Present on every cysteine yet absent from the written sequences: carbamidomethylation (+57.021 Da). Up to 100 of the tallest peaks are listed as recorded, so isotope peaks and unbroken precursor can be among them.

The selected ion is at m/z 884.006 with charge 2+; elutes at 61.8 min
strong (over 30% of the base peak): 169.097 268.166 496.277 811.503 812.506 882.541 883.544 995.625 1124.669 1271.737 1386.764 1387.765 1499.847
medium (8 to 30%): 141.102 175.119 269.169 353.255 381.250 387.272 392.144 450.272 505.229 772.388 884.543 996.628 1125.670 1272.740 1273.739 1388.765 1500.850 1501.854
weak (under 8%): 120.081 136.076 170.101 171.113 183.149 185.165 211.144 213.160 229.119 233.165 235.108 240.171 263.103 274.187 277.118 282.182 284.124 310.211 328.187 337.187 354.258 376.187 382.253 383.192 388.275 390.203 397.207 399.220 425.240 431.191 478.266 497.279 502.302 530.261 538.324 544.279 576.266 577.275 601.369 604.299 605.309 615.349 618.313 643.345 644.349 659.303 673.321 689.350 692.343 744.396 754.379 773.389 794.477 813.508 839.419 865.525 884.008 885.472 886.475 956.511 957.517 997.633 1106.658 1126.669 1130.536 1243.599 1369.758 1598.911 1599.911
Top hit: PAVIDFELAPIVDLVR [confident, 99%]
Modifications: none | Formula: C83H135N19O23 | Bonds covered: 12 of 15 | Organism: Homo sapiens
Peak labels:
| m/z | ion |
|---|---|
| 120.081 | immonium F |
| 141.102 | a2 |
| 169.097 | b2 |
| 170.101 | b2 13C |
| 171.113 | int AV |
| 175.119 | y1 |
| 183.149 | int PI-CO |
| 185.165 | int VI-CO |
| 211.144 | int PI |
| 213.160 | int VI |
| 229.119 | int ID |
| 235.108 | int DF-CO |
| 240.171 | a3 |
| 263.103 | int DF |
| 268.166 | b3 |
| 269.169 | b3 13C |
| 274.187 | y2 |
| 277.118 | int FE |
| 282.182 | int LAP |
| 310.211 | int PIV |
| 328.187 | int VID |
| 353.255 | a4 |
| 354.258 | a4 13C |
| 376.187 | int IDF |
| 381.250 | b4 |
| 382.253 | b4 13C |
| 387.272 | y3 |
| 388.275 | y3 13C |
| 390.203 | int FEL |
| 392.144 | int DFE |
| 425.240 | int PIVD |
| 478.266 | b5-H2O |
| 496.277 | b5 |
| 497.279 | b5 13C |
| 502.302 | y4 |
| 505.229 | int IDFE |
| 538.324 | int PIVDL |
| 601.369 | y5 |
| 615.349 | a6 |
| 643.345 | b6 |
| 644.349 | b6 13C |
| 744.396 | a7 |
| 754.379 | b7-H2O |
| 772.388 | b7 |
| 773.389 | b7 13C |
| 794.477 | y7-NH3 |
| 811.503 | y7 |
| 812.506 | y7 13C |
| 813.508 | y7 13C2 |
| 884.008 | p^2 |
| 956.511 | b9 |
| 957.517 | b9 13C |
| 995.625 | y9 |
| 996.628 | y9 13C |
| 997.633 | y9 13C2 |
| 1106.658 | y10-H2O |
| 1124.669 | y10 |
| 1125.670 | y10 13C |
| 1126.669 | y10 13C2 |
| 1271.737 | y11 |
| 1272.740 | y11 13C |
| 1273.739 | y11 13C2 |
| 1386.764 | y12 |
| 1387.765 | y12 13C |
| 1388.765 | y12 13C2 |
| 1499.847 | y13 |
| 1500.850 | y13 13C |
| 1501.854 | y13 13C2 |
| 1598.911 | y14 |
| 1599.911 | y14 13C |

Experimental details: Organism of origin: Homo sapiens. Ions fragmented via HCD.